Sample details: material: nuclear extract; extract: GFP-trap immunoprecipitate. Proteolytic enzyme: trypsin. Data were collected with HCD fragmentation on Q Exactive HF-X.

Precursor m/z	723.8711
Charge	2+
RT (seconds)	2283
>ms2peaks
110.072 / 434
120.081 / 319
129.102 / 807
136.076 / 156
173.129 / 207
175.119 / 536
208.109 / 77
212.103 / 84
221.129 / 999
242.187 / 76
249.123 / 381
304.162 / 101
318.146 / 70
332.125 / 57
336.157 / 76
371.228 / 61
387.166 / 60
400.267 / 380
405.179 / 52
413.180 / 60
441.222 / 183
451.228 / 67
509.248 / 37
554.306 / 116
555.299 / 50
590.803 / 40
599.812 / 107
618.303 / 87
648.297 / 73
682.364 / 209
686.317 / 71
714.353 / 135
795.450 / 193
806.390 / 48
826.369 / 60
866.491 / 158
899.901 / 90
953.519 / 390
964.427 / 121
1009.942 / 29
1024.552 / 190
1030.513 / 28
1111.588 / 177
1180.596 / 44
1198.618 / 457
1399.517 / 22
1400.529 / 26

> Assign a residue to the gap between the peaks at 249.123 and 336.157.
Difference 87.034, in line with serine (S) (residue mass 87.032).

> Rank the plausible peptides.
TFSSASALQIHER 99%

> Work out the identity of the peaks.
a2 = 221.129, y1 = 175.119, y11 = 1198.618, immonium H = 110.072, y8 = 953.519, b2 = 249.123, immonium F = 120.081, y5 = 682.364, y6 = 795.450, y9 = 1024.552, y3 = 441.222, y10 = 1111.588, y7 = 866.491, y4 = 554.306, y11++ = 599.812, y2 = 304.162, b3 = 336.157, b3-H2O = 318.146, b4-H2O = 405.179, y11-H2O++ = 590.803

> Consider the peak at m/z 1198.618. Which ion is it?
The signal at m/z 1198.618 corresponds to y11, namely the last 11 residues (SSASALQIHER), charge 1+.

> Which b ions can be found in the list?
b2 and b3.

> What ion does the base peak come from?
The peak at m/z 221.129 belongs to a2, i.e. the first 2 residues (TF), charge 1+, minus CO.